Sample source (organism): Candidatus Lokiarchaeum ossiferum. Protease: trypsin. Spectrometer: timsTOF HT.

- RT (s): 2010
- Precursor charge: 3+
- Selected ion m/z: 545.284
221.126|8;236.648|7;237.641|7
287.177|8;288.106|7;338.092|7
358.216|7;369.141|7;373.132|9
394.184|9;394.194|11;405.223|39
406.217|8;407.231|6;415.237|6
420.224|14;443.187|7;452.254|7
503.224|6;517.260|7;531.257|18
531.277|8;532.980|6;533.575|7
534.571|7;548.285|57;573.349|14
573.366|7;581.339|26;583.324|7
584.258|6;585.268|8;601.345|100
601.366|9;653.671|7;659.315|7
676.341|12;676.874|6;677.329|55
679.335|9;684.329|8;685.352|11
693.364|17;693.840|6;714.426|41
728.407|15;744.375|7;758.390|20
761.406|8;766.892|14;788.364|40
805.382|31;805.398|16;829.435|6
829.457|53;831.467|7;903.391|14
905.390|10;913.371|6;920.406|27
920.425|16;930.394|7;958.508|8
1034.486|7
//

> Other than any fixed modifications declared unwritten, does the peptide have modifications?
Yes: carbamidomethylation on C11.

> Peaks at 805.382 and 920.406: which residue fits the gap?
Gap 115.024: aspartate (D), residue mass 115.027.

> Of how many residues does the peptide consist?
13 residues long.

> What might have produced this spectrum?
{"TFRPVIDQEQC[Carbamidomethyl]IK": 0.99}

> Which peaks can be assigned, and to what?
- b5, 601.345
- y4, 548.285
- y5, 677.329
- b7, 829.457
- b6, 714.426
- y6-NH3, 788.364
- b3, 405.223
- y6, 805.382
- y7, 920.406
- y12-NH3²⁺, 758.390
- y4-NH3, 531.257
- y11²⁺, 693.364
- y3, 420.224
- y7-NH3, 903.391
- a5, 573.349
- y12²⁺, 766.892
- y6-H2O²⁺, 394.194
- a2, 221.126
- b5-H2O, 583.324
- b12²⁺, 744.375
- y5-H2O, 659.315
- y8²⁺, 517.260
- b7²⁺, 415.237

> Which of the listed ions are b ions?
b3, b5, b6, b7 and b12.